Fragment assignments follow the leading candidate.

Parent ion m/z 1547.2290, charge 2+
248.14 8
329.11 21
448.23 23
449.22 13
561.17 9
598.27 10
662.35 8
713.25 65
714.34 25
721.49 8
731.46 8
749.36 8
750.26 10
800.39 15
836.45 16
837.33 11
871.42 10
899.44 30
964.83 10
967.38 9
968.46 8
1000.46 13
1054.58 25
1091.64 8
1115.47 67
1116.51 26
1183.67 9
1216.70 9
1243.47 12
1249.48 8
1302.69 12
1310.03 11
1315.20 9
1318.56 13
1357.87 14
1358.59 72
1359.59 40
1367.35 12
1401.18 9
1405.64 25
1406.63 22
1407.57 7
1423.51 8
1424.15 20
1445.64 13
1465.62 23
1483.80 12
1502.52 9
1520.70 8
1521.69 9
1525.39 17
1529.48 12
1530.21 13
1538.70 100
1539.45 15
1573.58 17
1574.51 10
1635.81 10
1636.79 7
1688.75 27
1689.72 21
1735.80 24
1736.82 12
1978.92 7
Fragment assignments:
y2: 248.14
y4: 448.23
y6: 662.35
y7: 749.36
y8: 836.45
y9: 967.38
y10: 1054.58
y12: 1318.56
y13: 1405.64
y14: 1520.70
y16: 1735.80
y18: 1978.92
b2: 329.11
b5: 598.27
b6: 713.25
b7: 800.39
b8: 899.44
b9: 1000.46
b10: 1115.47
b11: 1243.47
b12: 1358.59
b13: 1445.64
b14: 1573.58
b15: 1688.75
b22++: 1216.70
b26++: 1423.51
y7-H2O: 731.46
a8: 871.42
b6 iso1: 714.34
y8 iso1: 837.33
b10 iso1: 1116.51
b12 iso1: 1359.59
y13 iso1: 1406.63
b14 iso1: 1574.51
b15 iso1: 1689.72
y16 iso1: 1736.82
Potential peptides:
- [Carbamidomethyl]-RDGVLDSVTDQDSKDSTYSMSSTLSLTK 40%
- RD[Carbamidomethyl]GVLDSVTDQDSKDSTYSMSSTLSLTK 25%
These differ only in where the modification sits.
Precursor neutral mass: 3092.443 Da

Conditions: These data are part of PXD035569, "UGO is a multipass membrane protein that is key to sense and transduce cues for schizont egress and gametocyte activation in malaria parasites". The sample was taken from Plasmodium berghei ANKA. Sample details: strain: ANKA; material: purified gametocytes; extract: co-immunoprecipitation, on-bead trypsin digest. Enzyme used for proteolysis: trypsin. Acquisition was done on Orbitrap Fusion Lumos. Expect fragment mass errors of up to 0.5 m/z.